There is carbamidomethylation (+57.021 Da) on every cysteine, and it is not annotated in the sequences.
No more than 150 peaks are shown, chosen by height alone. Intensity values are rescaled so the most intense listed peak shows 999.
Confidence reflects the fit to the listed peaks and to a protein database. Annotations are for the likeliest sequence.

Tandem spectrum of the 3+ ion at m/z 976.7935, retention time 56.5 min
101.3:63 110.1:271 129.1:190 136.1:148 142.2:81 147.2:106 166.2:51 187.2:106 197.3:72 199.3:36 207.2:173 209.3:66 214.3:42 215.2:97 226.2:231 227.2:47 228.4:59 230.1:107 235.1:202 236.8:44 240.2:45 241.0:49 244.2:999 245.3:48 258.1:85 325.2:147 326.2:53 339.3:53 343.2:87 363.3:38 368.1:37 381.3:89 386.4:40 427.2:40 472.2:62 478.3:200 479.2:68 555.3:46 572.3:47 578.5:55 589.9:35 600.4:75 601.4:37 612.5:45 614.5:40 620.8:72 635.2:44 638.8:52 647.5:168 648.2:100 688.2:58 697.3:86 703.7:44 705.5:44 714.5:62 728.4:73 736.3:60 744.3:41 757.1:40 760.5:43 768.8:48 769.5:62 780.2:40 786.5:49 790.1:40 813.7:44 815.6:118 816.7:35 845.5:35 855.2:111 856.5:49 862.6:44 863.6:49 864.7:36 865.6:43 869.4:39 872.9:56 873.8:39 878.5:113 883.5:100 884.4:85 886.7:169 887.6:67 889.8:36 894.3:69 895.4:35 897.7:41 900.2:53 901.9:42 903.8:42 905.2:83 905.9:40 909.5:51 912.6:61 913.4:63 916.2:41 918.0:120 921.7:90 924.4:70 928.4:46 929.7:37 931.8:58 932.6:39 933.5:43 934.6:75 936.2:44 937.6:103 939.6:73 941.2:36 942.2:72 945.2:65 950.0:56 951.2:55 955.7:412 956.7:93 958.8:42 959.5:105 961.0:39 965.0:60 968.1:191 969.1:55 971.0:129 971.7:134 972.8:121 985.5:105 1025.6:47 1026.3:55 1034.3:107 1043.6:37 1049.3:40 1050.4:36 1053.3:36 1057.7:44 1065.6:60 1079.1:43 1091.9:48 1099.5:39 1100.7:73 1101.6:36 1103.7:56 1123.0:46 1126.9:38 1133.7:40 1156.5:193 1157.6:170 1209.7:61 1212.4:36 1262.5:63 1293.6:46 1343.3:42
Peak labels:
147.2  y1
244.2  y2
381.3  y3
478.3  y4
728.4  y6
985.5  y9
1099.5  y10
1156.5  y11
647.5  y12++
697.3  y13++
1034.3  y18++
215.2  b2
343.2  b3
472.2  b4
600.4  b5
886.7  b14++
129.1  y1-H2O
226.2  y2-H2O
363.3  y3-H2O
968.1  y17-H2O++
325.2  b3-H2O
959.5  b8-NH3
1262.5  b10-NH3
187.2  a2
971.0  precursor-H2O+++
110.1  imm H
136.1  imm Y
479.2  y4 iso1
601.4  b5 iso1
1157.6  y11 iso1
Assignment: LTQEQM[Oxidation]DNFRQEVHGNGLSSYPHPK (confidence 0.99)
Elemental formula: C125H190N38O42S | Precursor error: -1.2 ppm | Intensity explained: 38% | Backbone bonds with an ion: 15 of 24 | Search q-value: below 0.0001 | Observed mass: 2927.359 Da

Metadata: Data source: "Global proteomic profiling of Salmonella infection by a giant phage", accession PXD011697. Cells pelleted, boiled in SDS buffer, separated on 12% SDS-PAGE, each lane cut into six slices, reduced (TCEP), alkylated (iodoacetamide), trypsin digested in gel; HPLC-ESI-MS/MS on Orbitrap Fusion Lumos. Recorded for this sample: organism: Salmonella enterica serovar Typhimurium; material: cells; medium: M9CA medium with glucose. Digestion: trypsin. MS instrument: Orbitrap Fusion Lumos. Fragment m/z values are accurate only to about 0.5.